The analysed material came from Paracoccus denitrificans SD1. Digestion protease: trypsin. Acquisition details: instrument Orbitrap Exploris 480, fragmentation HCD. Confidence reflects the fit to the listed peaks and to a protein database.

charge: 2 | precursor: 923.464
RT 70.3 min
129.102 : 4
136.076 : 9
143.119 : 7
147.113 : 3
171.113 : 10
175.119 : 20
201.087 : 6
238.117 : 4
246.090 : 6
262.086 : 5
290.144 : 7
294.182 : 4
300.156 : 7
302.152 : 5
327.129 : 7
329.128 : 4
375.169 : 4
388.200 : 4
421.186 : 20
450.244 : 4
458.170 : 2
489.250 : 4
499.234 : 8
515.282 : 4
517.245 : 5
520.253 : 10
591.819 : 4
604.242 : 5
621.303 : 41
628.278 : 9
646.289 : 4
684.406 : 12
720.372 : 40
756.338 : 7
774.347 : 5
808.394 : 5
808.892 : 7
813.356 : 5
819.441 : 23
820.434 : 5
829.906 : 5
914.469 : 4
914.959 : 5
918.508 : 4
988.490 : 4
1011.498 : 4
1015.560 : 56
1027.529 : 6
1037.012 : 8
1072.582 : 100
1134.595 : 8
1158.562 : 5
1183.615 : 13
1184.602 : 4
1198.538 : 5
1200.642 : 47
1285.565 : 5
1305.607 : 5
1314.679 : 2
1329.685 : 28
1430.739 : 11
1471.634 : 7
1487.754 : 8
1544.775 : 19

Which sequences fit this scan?
GLMGGTEQGPVVVTVMDR (high)

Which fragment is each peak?
a2 = 143.119, b2 = 171.113, y1 = 175.119, internal MGG = 246.090, y2 = 290.144, b3 = 302.152, y3 = 421.186, a6 = 489.250, b6-H2O = 499.234, b6 = 517.245, y4 = 520.253, y11-H2O++ = 591.819, y5 = 621.303, b7-H2O = 628.278, b7 = 646.289, y6 = 720.372, b8-H2O = 756.338, b8 = 774.347, b9-H2O = 813.356, y7 = 819.441, p-NH3++ = 914.959, y8 = 918.508, y9 = 1015.560, y10 = 1072.582, y11-NH3 = 1183.615, y11 = 1200.642, y12 = 1329.685, y13 = 1430.739, y14 = 1487.754, y15 = 1544.775

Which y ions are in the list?
y1, y2, y3, y4, y5, y6, y7, y8, y9, y10, y11, y12, y13, y14 and y15.

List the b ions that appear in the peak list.
b2, b3, b6, b7 and b8.